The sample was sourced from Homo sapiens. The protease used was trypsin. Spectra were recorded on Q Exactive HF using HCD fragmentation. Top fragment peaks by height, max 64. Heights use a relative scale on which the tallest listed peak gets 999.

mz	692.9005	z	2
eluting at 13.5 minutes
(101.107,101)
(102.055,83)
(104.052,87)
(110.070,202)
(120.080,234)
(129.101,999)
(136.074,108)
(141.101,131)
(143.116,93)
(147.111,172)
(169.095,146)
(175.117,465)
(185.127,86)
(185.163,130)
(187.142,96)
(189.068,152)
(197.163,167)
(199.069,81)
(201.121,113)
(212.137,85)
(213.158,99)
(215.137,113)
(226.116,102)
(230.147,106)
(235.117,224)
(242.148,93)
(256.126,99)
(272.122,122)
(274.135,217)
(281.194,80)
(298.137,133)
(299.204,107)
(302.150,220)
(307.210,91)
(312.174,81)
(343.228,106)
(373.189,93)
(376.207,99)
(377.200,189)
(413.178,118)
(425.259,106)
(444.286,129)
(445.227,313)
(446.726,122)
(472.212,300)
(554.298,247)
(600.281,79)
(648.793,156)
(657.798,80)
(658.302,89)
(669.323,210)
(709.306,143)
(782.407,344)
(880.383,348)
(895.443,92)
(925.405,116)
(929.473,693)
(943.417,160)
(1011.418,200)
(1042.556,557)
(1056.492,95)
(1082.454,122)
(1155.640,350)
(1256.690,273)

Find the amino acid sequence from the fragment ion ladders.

With m/z 692.9005 and charge 2+, the precursor has a neutral mass of 1383.786 Da.

The y series goes from the C-terminus, and its starting value is water plus a proton (19.018):
y1 175.117: +156.099 = R
y2 312.174: +137.057 = H
y3 425.259: +113.085 = L/I
y4 554.298: +129.039 = E
y5 669.323: +115.025 = D
y6 782.407: +113.084 = L/I
y7 929.473: +147.066 = F
y8 1042.556: +113.083 = L/I
y9 1155.640: +113.084 = L/I
y10 1256.690: +101.050 = T
Step from the last y ion to MH+: 128.10 = K

Start at 1.007 (a proton) and follow the b series from the N-terminus:
b2 230.147: +229.140 = a gap (could be K + T, in either order)
b3 343.228: +113.081 = L/I

The spectrum is assigned to KTILFIDEIHR, calculated mass 1383.787 Da. These steps cannot tell L from I.

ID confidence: high, 99%
Explained peaks:
- a1, 101.107
- immonium E, 102.055
- immonium H, 110.070
- immonium F, 120.080
- y1, 175.117
- b2-H2O, 212.137
- b2, 230.147
- y2, 312.174
- b3, 343.228
- y3, 425.259
- y4, 554.298
- y5, 669.323
- y6, 782.407
- y7, 929.473
- y8, 1042.556
- y9, 1155.640
- y10, 1256.690